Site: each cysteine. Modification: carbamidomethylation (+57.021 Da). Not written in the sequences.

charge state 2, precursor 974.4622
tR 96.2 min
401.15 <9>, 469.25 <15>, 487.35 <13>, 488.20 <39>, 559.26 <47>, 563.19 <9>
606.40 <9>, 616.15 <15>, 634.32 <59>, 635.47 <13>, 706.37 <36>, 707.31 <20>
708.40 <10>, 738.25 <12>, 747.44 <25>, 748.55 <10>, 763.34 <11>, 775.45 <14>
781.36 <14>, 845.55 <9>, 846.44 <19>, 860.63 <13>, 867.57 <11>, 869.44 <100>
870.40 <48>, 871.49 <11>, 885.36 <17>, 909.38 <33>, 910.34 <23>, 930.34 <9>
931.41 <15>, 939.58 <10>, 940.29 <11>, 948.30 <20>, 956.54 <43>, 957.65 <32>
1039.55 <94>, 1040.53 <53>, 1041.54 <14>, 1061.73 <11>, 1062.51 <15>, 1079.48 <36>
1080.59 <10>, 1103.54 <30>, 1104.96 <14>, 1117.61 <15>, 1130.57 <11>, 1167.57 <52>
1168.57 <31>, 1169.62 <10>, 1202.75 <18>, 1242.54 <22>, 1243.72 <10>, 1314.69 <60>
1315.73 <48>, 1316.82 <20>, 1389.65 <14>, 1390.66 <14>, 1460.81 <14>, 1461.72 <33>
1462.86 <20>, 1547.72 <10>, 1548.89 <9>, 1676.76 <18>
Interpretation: EEDLFFQGIYFASEPR
Reliability: high, 99%
Formula: C91H126N20O28
Theoretical neutral mass: 1946.9050 Da
Explained intensity: 69%
Bonds covered: 11 of 15
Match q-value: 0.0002
Organism: Myxococcus xanthus
Neutral mass: 1946.910 Da
Order not shown by the fragments: D3-L4, G8-I9, P15-R16
What each peak is:
| m/z | ion |
|---|---|
| 401.15 | y3 |
| 469.25 | b4-H2O |
| 488.20 | y4 |
| 559.26 | y5 |
| 634.32 | b5 |
| 635.47 | b5 iso1 |
| 706.37 | y6 |
| 707.31 | y6 iso1 |
| 763.34 | b6-H2O |
| 781.36 | b6 |
| 845.55 | y14(2+) |
| 869.44 | y7 |
| 870.40 | y7 iso1 |
| 909.38 | b7 |
| 910.34 | b7 iso1 |
| 1039.55 | y9 |
| 1040.53 | y9 iso1 |
| 1062.51 | b9-NH3 |
| 1079.48 | b9 |
| 1080.59 | b9 iso1 |
| 1167.57 | y10 |
| 1168.57 | y10 iso1 |
| 1242.54 | b10 |
| 1243.72 | b10 iso1 |
| 1314.69 | y11 |
| 1315.73 | y11 iso1 |
| 1389.65 | b11 |
| 1390.66 | b11 iso1 |
| 1460.81 | b12 |
| 1461.72 | y12 |
| 1462.86 | y12 iso1 |
| 1547.72 | b13 |
| 1548.89 | b13 iso1 |
| 1676.76 | b14 |

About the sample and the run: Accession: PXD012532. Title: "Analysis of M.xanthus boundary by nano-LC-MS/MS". Taxonomy: Myxococcus xanthus DK 1622. Sample details: strain: DK1622; material: colony cells from interaction zone; medium: CTT agar (1.5%); pairing: wild type with wild type (non-boundary); genotype: wild type. Digestion protease: trypsin. Fragmentation by CID; spectra measured on LTQ Orbitrap Velos. Fragment tolerance: 0.5 m/z.